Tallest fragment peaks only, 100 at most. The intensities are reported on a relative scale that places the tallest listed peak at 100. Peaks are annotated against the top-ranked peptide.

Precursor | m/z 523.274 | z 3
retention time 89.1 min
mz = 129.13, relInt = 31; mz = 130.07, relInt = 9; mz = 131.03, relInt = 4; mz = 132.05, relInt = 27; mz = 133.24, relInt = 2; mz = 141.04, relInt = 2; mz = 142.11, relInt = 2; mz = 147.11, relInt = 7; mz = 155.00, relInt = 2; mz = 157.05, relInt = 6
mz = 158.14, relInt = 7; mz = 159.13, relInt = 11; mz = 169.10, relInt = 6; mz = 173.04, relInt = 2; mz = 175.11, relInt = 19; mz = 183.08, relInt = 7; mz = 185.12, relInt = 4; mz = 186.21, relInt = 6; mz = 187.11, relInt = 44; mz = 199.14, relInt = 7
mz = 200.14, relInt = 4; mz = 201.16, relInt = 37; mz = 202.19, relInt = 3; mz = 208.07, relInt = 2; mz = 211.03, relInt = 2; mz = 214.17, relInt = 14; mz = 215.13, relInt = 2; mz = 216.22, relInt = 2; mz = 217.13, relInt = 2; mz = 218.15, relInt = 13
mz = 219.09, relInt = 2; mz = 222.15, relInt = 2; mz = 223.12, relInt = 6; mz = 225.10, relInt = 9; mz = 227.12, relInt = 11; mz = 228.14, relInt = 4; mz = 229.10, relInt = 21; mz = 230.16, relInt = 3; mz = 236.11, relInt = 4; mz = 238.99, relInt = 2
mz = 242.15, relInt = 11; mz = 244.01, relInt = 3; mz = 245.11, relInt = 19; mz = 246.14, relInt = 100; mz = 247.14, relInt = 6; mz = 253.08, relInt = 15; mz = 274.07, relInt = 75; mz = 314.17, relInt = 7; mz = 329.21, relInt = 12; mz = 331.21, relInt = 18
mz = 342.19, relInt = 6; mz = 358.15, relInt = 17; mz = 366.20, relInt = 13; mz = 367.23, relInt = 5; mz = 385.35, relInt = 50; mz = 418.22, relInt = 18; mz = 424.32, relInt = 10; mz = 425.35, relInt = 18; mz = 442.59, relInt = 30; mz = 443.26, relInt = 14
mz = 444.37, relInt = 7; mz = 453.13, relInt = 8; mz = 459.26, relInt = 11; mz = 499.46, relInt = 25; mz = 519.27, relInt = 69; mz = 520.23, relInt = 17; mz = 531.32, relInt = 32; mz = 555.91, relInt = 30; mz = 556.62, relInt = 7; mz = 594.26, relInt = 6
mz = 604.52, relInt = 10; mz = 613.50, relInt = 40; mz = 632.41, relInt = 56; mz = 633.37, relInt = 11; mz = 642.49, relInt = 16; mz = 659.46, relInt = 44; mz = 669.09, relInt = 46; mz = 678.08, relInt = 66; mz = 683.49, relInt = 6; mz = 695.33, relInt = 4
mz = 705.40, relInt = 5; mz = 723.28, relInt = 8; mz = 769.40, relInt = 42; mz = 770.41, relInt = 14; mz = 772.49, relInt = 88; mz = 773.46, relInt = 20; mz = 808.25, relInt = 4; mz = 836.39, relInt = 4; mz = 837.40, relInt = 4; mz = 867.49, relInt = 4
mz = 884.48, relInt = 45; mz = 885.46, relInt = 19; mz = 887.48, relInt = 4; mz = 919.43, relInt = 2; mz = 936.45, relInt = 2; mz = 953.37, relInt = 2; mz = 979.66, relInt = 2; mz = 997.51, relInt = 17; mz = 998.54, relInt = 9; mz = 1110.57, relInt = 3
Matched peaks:
y2+: 274.07
y5+: 519.27
y12++: 678.08
y6+: 632.41
y7++: 385.35
y8+: 884.48
y7+: 769.40
y11++: 613.50
y8++: 442.59
y10++: 555.91
y9++: 499.46
y8+ M+1: 885.46
y1+: 175.11
y3+: 331.21
y4+: 418.22
y9+: 997.51
y5+ M+1: 520.23
y7+ M+1: 770.41
b3+: 214.17
y6+ M+1: 633.37
y11-H2O++: 604.52
y9+ M+1: 998.54
y3-NH3+: 314.17
y1-NH3+: 158.14
y1-H2O+: 157.05
a3+: 186.21
y10+: 1110.57
b9+: 936.45
Leading candidate: GGVEDLLDHITSGVR (very high, 99%)
Modifications: none
Monoisotopic mass: 1566.8002 Da
Share of listed intensity explained: 45%
Backbone bonds with an ion: 12 of 14
From protein: GMP reductase (guaB1, A0QYE8)
Organism: Mycolicibacterium smegmatis
Precursor neutral mass: 1566.800 Da

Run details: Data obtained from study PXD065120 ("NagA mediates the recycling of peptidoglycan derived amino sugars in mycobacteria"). Sample organism: Mycolicibacterium smegmatis. Sample details: material: whole cells; medium: Middlebrook 7H9; time: mid-exponential phase (OD600 0.8); genotype: nagA deletion mutant. Enzyme: trypsin. Measured on Orbitrap Fusion. Fragment m/z values are accurate only to about 0.5.